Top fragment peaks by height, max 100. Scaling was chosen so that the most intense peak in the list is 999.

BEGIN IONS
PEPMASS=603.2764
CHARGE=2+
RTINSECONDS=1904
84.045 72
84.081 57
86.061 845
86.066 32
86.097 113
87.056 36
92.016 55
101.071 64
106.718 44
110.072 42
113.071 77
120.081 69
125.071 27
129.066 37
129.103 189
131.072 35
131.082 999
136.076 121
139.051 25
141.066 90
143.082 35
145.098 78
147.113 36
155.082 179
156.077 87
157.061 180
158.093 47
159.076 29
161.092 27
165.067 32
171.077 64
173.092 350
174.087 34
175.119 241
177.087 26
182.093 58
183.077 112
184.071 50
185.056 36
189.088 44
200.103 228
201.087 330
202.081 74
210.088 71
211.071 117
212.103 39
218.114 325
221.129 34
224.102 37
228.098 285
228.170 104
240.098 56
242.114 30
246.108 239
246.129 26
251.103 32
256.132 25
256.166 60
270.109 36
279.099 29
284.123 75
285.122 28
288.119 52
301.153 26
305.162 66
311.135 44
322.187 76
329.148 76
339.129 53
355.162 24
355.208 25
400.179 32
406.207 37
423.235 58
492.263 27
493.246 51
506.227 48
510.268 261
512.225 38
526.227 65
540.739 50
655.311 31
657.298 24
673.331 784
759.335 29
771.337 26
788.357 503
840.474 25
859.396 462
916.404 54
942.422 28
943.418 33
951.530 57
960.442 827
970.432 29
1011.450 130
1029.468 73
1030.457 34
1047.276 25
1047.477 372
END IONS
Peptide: (+57.02)-TSTADYSTFR
Match confidence: fair
Runners-up: none close
Precursor neutral mass: 1204.538 Da
Labelled peaks: a1 (131.08), y8 (960.44), y5 (673.33), y6 (788.36), y7 (859.40), y9 (1047.48), int TA (173.09), a2 (218.11), b2-H2O (228.10), y4 (510.27), y1 (175.12), b2 (246.11), int TA-H2O (155.08), imm. Y (136.08), int TA-CO (145.10), y2 (322.19), b3-H2O (329.15), y9-H2O (1029.47), imm. F (120.08), y2-NH3 (305.16), int ST-H2O (171.08), y3 (423.24), int TAD (288.12), y4-NH3 (493.25), y1-NH3 (158.09), int ST (189.09), y3-NH3 (406.21), int TAD-H2O (270.11), y9-NH3 (1030.46), y8-NH3 (943.42), int YS (251.10), b4-H2O (400.18), int DY (279.10), b1 (159.08), int ST-CO (161.09), y6-NH3 (771.34)

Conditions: This sample is of Sus scrofa domesticus origin. The sample: material: decellularized heart extracellular matrix hydrogel. The digesting enzyme was trypsin. Mass spectrometer Q Exactive HF, fragmentation HCD.